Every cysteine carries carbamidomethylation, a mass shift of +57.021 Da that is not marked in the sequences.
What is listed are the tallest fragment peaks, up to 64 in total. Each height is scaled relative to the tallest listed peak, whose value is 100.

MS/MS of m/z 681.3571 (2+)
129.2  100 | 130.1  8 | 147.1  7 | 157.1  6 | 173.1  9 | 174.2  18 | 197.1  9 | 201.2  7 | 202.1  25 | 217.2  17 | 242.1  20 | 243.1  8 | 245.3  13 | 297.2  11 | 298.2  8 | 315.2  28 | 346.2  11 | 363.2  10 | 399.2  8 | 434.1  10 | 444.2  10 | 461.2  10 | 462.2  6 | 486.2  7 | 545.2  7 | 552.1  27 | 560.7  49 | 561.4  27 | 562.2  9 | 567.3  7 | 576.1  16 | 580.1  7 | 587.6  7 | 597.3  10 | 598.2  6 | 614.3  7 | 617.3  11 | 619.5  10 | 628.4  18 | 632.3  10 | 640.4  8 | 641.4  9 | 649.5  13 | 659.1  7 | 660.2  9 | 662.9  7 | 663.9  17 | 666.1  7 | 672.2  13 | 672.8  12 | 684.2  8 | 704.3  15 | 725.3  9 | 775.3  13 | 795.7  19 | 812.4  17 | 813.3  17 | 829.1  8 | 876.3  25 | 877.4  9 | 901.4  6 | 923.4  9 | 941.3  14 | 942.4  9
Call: KLPFTAGAN(deam)GEQK
Reliability: 0.90
Other candidates: KLPFTAGANGEQ(deam)K (prob. 0.10)
PTMs: deamidation on N9; Monoisotopic mass: 1360.6987 Da; Precursor error: +0.7 ppm; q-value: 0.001; Neutral mass: 1360.700 Da; Order not shown by the fragments: P3-F4, G7-A8, G10-Q12
Ion assignments (top candidate): 129.2: y1-H2O or y2-H2O 2+; 560.7: y11 2+; 876.3: y9; 242.1: b2; 576.1: y5; 704.3: y7; 775.3: y8; 672.2: parent-H2O 2+; 617.3: y12 2+; 444.2: y4-NH3; 461.2: y4; 877.4: y9 isotope; 641.4: b6-NH3; 147.1: y1; 486.2: b4; 901.4: b9

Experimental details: The digest was prepared with trypsin. Ions fragmented via HCD. Expect fragment mass errors of up to 0.5 m/z.